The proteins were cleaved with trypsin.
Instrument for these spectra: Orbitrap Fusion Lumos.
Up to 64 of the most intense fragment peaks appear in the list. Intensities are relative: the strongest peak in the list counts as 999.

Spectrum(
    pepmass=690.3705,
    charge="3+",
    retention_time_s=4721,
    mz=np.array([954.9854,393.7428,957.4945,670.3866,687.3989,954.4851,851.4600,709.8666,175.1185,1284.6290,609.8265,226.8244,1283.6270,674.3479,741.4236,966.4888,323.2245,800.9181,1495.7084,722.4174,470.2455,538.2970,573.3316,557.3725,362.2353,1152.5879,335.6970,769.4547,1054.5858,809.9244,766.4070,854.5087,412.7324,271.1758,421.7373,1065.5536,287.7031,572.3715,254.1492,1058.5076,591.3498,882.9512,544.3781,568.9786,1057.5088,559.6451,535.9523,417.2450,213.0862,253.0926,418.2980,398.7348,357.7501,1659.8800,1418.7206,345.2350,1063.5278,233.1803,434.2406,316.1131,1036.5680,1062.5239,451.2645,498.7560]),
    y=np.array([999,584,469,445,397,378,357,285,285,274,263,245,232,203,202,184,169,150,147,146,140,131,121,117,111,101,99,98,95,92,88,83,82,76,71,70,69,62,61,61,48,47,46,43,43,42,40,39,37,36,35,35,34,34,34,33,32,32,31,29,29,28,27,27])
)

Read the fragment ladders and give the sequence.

Precursor at m/z 690.3705 and 3+, hence neutral mass 2068.090 Da.

Reading the y ions from the C-terminus, with water plus a proton (19.018) as the start:
y1 175.1185: +156.1007 = R
y3 451.2645: +276.1460 = tentatively L/I + Y, order unknown
y4 538.2970: +87.0325 = S
y6 722.4174: +184.1204 = tentatively A + L/I, order unknown
y7 851.4600: +129.0426 = E
y8 966.4888: +115.0288 = D
y9 1065.5536: +99.0648 = V
y10 1152.5879: +87.0343 = S
y11 1283.6270: +131.0391 = M
y13 1495.7084: +212.0814 = tentatively D + P, order unknown
Step from the last y ion to MH+: 573.39 = tentatively L/I + R, after taking off the terminal +304.21, order unknown

b series, read from the N-terminus, beginning at a proton (1.007):
b1 418.2980: +417.2907 = L/I with the terminal +304.21
b 1418.7206: +1000.4226 = a gap (residues unknown)

Joining the ladders at b 418.2980 and y 1495.7084: 156.10 = R
Joining the ladders at b 1418.7206 and y 722.4174: 71.03 = A
Joining the ladders at b 1418.7206 and y 538.2970: 113.09 = L/I

Partial sequence: (tmtpro)-LR<gap 212.0814>MSVDEALS<gap 276.1460>R. L stands for leucine or isoleucine, which have the same mass.

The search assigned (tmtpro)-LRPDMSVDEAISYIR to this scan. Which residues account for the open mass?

PD weighs 212.080, for the gap of 212.0814.
YI weighs 276.147, for the gap of 276.1460.
The whole peptide comes to 2068.095 Da, against 2068.090 measured.

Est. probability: 99%
Annotated peaks: {"y1": 175.1185, "y3": 451.2645, "y4": 538.2970, "y6": 722.4174, "y7": 851.4600, "y8": 966.4888, "y9": 1065.5536, "y10": 1152.5879, "y11": 1283.6270, "y13": 1495.7084, "b1": 418.2980, "b2^2+": 287.7031, "b4^2+": 393.7428, "b8^2+": 609.8265, "b9^2+": 674.3479, "b10": 1418.7206, "b10^2+": 709.8666, "b11^2+": 766.4070, "b12^2+": 809.9244, "y2-17": 271.1758, "y3-17": 434.2406, "b2-17": 557.3725, "b4-17": 769.4547, "b12-18^2+": 800.9181, "int PD": 213.0862, "int DEA": 316.1131, "y11 M+1": 1284.6290}